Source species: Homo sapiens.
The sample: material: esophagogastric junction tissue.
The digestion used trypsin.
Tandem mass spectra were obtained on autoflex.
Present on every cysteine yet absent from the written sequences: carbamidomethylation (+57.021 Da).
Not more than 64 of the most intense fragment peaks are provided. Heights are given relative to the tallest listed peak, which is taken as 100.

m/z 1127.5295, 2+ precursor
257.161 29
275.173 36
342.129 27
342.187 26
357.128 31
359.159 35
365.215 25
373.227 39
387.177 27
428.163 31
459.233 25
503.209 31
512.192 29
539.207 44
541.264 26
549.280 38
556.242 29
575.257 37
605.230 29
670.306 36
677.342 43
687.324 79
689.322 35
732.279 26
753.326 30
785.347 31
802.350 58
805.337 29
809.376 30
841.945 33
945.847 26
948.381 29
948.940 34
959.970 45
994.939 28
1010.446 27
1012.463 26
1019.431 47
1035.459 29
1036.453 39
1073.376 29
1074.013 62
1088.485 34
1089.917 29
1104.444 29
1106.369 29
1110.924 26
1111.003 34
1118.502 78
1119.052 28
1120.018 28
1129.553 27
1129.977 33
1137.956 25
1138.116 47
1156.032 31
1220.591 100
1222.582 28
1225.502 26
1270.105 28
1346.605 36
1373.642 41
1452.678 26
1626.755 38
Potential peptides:
#1 TQEGSAIDMTPIEADFSWQK | high
Molecular formula: C98H148N24O35S
Calculated mass: 2253.0260 Da
Bonds covered: 8 of 19
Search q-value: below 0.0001
Source protein: DENN domain-containing protein 4C (DENND4C, Q5VZ89)
Observed mass: 2253.044 Da
Order taken from the database: T1-E3, G4-S5, A6-I7, M9-T10, P11-I12, A14-W18, Q19-K20
Peak labels: y2 (275.173), y8 (1010.446), y10 (1220.591), y12 (1452.678), b3 (359.159), b5 (503.209), b7 (687.324), b8 (802.350), b13 (1373.642), y2-H2O (257.161), y5-H2O (677.342), b3-NH3 (342.129), b6-H2O (556.242), b7-NH3 (670.306), b8-NH3 (785.347), precursor-H2O^2 (1118.502)